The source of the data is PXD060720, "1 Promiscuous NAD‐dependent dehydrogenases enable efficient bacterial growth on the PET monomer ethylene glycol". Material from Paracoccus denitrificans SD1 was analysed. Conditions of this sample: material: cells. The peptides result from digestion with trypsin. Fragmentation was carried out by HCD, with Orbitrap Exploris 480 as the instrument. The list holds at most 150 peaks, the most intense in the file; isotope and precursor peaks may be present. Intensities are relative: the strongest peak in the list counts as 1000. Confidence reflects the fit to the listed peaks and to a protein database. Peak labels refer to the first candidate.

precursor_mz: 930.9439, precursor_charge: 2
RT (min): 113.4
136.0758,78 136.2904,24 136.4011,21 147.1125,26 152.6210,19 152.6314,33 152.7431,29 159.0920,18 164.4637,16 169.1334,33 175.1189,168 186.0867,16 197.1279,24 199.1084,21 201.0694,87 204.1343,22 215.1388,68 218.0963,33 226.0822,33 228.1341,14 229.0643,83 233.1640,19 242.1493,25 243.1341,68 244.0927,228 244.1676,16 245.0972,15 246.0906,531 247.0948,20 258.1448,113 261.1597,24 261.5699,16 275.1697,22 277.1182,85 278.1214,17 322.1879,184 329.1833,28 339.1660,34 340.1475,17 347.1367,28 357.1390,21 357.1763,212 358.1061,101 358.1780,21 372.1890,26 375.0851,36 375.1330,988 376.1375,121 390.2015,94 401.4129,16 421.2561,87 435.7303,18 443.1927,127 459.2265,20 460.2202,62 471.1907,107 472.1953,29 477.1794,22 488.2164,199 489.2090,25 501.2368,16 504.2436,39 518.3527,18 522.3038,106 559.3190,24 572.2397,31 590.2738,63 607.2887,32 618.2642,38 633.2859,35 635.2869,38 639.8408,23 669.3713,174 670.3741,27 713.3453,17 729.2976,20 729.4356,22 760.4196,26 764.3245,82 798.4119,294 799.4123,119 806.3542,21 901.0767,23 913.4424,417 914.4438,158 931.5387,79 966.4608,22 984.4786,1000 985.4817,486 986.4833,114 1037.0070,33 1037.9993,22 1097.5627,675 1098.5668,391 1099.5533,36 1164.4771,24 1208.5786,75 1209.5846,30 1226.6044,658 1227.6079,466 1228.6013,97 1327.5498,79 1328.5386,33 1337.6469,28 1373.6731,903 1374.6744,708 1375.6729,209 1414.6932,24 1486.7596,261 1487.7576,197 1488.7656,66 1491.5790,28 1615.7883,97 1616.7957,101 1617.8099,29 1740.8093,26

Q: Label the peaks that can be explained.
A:
m/z 175.1189: y1+
m/z 215.1388: int(EL-CO)
m/z 218.0963: a2+
m/z 226.0822: int(NE-H2O)
m/z 229.0643: b2-NH3+
m/z 233.1640: int(LF-CO)
m/z 243.1341: int(EL)
m/z 244.0927: int(NE)
m/z 245.0972: int(NE) M+1
m/z 246.0906: b2+
m/z 247.0948: b2+ M+1
m/z 261.1597: int(LF)
m/z 277.1182: int(FE)
m/z 278.1214: int(FE) M+1
m/z 322.1879: y2+
m/z 339.1660: int(NEL-H2O)
m/z 347.1367: a3+
m/z 357.1763: int(NEL)
m/z 358.1061: b3-NH3+
m/z 358.1780: int(NEL) M+1
m/z 372.1890: int(ELF-H2O)
m/z 375.1330: b3+
m/z 376.1375: b3+ M+1
m/z 390.2015: int(ELF)
m/z 421.2561: y3+
m/z 460.2202: a4+
m/z 471.1907: b4-NH3+
m/z 472.1953: b4-NH3+ M+1
m/z 488.2164: b4+
m/z 504.2436: int(NELF)
m/z 522.3038: y4+
m/z 607.2887: a5+
m/z 618.2642: b5-NH3+
m/z 635.2869: b5+
m/z 669.3713: y5+
m/z 670.3741: y5+ M+1
m/z 764.3245: b6+
m/z 798.4119: y6+
m/z 799.4123: y6+ M+1
m/z 913.4424: y7+
m/z 914.4438: y7+ M+1
m/z 966.4608: y8-H2O+
m/z 984.4786: y8+
m/z 985.4817: y8+ M+1
m/z 986.4833: y8+ M+2
m/z 1097.5627: y9+
m/z 1098.5668: y9+ M+1
m/z 1226.6044: y10+
m/z 1227.6079: y10+ M+1
m/z 1228.6013: y10+ M+2
m/z 1373.6731: y11+
m/z 1374.6744: y11+ M+1
m/z 1375.6729: y11+ M+2
m/z 1486.7596: y12+
m/z 1487.7576: y12+ M+1
m/z 1488.7656: y12+ M+2
m/z 1615.7883: y13+
m/z 1616.7957: y13+ M+1
m/z 1617.8099: y13+ M+2

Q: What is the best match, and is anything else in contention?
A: MNELFEIADEFTVFR
Confidence: firm, 99%

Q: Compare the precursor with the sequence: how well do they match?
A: The calculated m/z is 930.9455, so the error is -1.7 ppm.

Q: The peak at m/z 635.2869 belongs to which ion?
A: What appears at m/z 635.2869 is b5+, namely the first 5 residues (MNELF), charge 1+.